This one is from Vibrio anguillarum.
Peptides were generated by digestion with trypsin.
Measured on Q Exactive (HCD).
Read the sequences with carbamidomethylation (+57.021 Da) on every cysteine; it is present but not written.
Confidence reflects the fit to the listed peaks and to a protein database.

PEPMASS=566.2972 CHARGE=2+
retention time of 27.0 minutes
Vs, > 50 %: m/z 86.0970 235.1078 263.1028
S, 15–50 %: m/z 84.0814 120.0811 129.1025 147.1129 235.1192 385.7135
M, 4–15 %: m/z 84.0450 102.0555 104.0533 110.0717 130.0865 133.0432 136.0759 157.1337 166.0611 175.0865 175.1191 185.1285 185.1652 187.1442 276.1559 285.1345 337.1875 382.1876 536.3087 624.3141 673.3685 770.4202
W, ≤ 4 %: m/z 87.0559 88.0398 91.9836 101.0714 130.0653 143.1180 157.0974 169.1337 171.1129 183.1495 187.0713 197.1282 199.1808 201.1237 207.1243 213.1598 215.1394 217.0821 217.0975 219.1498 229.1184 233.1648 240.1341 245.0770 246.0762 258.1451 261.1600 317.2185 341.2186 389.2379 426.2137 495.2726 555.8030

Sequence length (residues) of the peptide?
Number of residues: 9.

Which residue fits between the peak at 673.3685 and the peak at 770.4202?
A difference of 97.0517 is observed; it matches proline (P), residue mass 97.0528.

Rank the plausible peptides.
DFVPHFLEK
Match probability: 99%
Competing matches: none found

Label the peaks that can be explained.
235.11 (a2); 263.10 (b2); 86.10 (imm(L/I)); 235.12 (int PH); 120.08 (imm(F)); 129.10 (y1-H2O); 385.71 (y6²⁺); 84.08 (imm(K-NH3)); 147.11 (y1); 770.42 (y6); 130.09 (y1-NH3); 110.07 (imm(H)); 536.31 (y4); 102.06 (imm(E)); 382.19 (int PHF); 337.19 (y5²⁺); 84.05 (imm(E-H2O)); 624.31 (int PHFLE); 285.13 (int HF); 673.37 (y5); 276.16 (y2); 258.15 (y2-H2O); 207.12 (int PH-CO); 495.27 (int PHFL); 88.04 (a1); 169.13 (int VP-CO); 261.16 (int FL); 389.24 (y3); 197.13 (int VP); 233.16 (int FL-CO)

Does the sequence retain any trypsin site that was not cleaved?
Missed cleavages: none.